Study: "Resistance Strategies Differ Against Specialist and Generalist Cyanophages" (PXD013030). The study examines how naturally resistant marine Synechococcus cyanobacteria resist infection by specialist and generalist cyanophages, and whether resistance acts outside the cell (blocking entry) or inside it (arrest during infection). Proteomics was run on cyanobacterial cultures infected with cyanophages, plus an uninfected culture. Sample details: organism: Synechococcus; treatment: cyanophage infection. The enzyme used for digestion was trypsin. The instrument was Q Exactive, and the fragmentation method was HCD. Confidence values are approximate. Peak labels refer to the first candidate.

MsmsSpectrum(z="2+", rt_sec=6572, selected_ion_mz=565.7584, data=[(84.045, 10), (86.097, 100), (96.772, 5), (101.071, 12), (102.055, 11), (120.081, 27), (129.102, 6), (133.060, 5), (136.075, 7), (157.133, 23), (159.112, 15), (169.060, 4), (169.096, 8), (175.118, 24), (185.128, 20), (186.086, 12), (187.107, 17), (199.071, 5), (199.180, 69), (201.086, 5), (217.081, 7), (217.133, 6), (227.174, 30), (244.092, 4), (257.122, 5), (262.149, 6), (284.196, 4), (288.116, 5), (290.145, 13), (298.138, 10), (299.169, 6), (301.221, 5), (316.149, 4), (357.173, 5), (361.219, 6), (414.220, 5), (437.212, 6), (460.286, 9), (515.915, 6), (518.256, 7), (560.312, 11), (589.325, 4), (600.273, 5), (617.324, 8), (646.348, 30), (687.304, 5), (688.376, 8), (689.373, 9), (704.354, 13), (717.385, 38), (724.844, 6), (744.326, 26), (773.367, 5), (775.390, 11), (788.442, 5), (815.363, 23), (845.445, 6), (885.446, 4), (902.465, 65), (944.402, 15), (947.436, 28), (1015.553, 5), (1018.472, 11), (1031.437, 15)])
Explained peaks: 175.12 = y1, 290.15 = y2, 437.21 = y3, 600.27 = y4, 687.30 = y5, 744.33 = y6, 815.36 = y7, 944.40 = y8, 1031.44 = y9, 187.11 = b2, 316.15 = b3, 169.10 = b2-H2O, 298.14 = b3-H2O, 159.11 = a2, 288.12 = internal-SEA, 84.05 = immonium E-H2O, 102.06 = immonium E, 120.08 = immonium F, 136.08 = immonium Y
Candidates: {"VSEAGSYFDR": "99%"}
Mods: none
Molecular formula: C49H71N13O18
Calculated monoisotopic mass: 1129.5040 Da
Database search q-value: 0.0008
Measured neutral mass: 1129.502 Da
Residues whose order the peaks leave open: none